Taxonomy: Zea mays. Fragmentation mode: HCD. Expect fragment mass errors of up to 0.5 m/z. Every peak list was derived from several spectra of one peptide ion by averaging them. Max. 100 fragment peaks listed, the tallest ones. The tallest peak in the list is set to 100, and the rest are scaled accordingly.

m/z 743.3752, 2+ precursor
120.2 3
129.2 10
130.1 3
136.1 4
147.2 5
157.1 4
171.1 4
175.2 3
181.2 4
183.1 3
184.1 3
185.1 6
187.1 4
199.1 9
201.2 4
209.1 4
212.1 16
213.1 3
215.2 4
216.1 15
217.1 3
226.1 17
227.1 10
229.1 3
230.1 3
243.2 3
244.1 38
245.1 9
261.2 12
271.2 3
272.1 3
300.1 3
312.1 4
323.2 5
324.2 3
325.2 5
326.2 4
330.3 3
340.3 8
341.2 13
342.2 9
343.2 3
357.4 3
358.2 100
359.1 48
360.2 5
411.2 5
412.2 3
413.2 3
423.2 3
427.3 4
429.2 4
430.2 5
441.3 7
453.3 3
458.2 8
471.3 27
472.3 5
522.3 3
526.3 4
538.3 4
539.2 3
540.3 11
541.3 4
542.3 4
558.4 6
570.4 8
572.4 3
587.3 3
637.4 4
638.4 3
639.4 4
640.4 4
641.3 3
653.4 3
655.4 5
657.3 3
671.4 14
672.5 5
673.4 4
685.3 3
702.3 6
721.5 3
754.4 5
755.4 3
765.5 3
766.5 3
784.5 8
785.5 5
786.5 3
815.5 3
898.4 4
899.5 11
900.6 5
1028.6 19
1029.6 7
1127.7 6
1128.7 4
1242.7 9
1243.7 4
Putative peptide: NEDVEDITVIPNK
Reliability: near certain
Chemical formula: C63H104N16O25 | Calculated monoisotopic mass: 1484.7359 Da | Matched intensity: 54% | Bond coverage: 11 of 12 | Order not fixed by the main ion series: N1-E2
Peak annotations: y3 at 358.2; b2 at 244.1; y4 at 471.3; y9 at 1028.6; b2-H2O at 226.1; a2 at 216.1; y6 at 671.4; y3-NH3 or b3-H2O at 341.2; y2 at 261.2; y8 at 899.5; y1-H2O at 129.2; y11 at 1242.7; y3-H2O at 340.3; y5 at 570.4; y7 at 784.5; b4 at 458.2; y9 iso1 at 1029.6; b6 at 702.3; y10 at 1127.7; y8 iso1 at 900.6; y1 at 147.2; y4 iso1 at 472.3; a4 at 430.2; y7 iso1 at 785.5; y6 iso1 at 672.5; y11 iso1 at 1243.7; b8-H2O at 898.4; b5 at 587.3; y2-H2O at 243.2; b7 at 815.5; y4-H2O at 453.3; y6-H2O at 653.4; b6-NH3 at 685.3